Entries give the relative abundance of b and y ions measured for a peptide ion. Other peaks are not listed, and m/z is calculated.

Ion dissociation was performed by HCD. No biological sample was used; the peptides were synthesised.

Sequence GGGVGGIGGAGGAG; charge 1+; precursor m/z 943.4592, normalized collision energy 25
204.098	7	y3
261.119	35	y4
271.140	29	b4
328.162	26	b5
332.156	30	y5
385.183	70	b6
389.178	73	y6
446.199	999	y7
498.267	336	b7
555.289	193	b8
559.283	225	y8
612.310	144	b9
616.305	275	y9
673.326	715	y10
683.347	614	b10
740.369	257	b11
772.395	98	y11
797.390	251	b12
829.416	197	y12
868.427	713	b13
886.438	23	y13

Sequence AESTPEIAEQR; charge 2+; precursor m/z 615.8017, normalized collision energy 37
175.119	88	y1
201.087	373	b2
288.119	59	b3
303.178	213	y2
389.167	4	b4
421.722	151	y7 2+
432.220	62	y3
472.246	9	y8 2+
486.219	17	b5
503.257	229	y4
616.341	322	y5
745.384	178	y6
842.437	999	y7
943.484	62	y8
1030.516	221	y9
1159.559	5	y10

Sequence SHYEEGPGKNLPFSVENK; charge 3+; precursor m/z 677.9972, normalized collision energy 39
147.113	110	y1
225.098	999	b2
261.156	216	y2
352.138	8	b6 2+
388.162	271	b3
390.198	91	y3
410.714	22	y7 2+
489.267	49	y4
493.222	6	b9 2+
517.204	97	b4
576.299	105	y5
606.786	13	b11 2+
646.247	59	b5
703.268	83	b6
723.367	52	y6
820.420	180	y7
857.342	69	b8
933.504	21	y8
985.437	17	b9
1047.547	12	y9
1099.480	11	b10
1212.564	7	b11

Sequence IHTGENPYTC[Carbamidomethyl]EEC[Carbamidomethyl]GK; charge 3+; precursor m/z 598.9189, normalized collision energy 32
147.113	28	y1
204.134	62	y2
251.150	230	b2
326.656	62	b6 2+
352.198	55	b3
364.165	192	y3
375.182	89	b7 2+
391.644	61	y6 2+
409.219	10	b4
442.168	33	y7 2+
493.208	115	y4
507.238	27	b9 2+
538.262	81	b5
572.226	84	y9 2+
622.250	146	y5
652.305	999	b6
749.358	37	b7
782.281	373	y6
883.328	832	y7
912.421	45	b8
1046.392	78	y8
1143.445	23	y9

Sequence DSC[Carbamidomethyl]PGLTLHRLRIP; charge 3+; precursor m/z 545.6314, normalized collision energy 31
116.071	8	y1
203.066	20	b2
229.155	2	y2
363.097	24	b3
396.254	4	y6 2+
452.796	5	y7 2+
498.340	3	y4
503.319	29	y8 2+
559.861	18	y9 2+
588.372	115	y10 2+
636.899	999	y11 2+
716.914	94	y12 2+
760.430	3	y13 2+

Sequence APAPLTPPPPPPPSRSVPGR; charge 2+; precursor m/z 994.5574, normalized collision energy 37
169.097	147	b2
175.119	160	y1
329.193	130	y3
515.294	120	y5
551.319	191	b6
573.823	223	y11 2+
622.349	787	y12 2+
670.875	681	y13 2+
719.402	999	y14 2+
769.926	134	y15 2+
874.994	252	y17 2+
1146.638	137	y11
1243.691	216	y12
1340.743	157	y13
1437.796	429	y14

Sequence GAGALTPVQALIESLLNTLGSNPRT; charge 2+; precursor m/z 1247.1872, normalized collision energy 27
370.208	147	b5
373.219	678	y3
471.256	897	b6
487.262	217	y4
574.294	183	y5
631.316	999	y6
667.377	175	b8
744.400	229	y7
795.436	133	b9
845.448	212	y8
866.473	257	b10
959.490	957	y9
979.557	251	b11
1012.063	222	y19 2+
1062.587	394	y20 2+
1072.575	552	y10
1092.641	182	b12
1185.659	215	y11
1272.691	650	y12
1401.733	640	y13